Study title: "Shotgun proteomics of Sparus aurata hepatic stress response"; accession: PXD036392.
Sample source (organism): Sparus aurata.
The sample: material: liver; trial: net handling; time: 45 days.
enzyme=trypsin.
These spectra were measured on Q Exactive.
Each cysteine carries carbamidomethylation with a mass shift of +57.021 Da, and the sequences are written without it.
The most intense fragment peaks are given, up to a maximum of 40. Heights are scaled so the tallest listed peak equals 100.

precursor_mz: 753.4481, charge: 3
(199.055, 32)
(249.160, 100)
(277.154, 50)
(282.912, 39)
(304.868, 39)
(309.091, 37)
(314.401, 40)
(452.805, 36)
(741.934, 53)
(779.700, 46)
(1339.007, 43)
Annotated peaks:
a2: 249.160
b2: 277.154
Likeliest peptide: IYILDLLHPRPTPVELQIK
Chance of being right: 60%
Alternatives: none in contention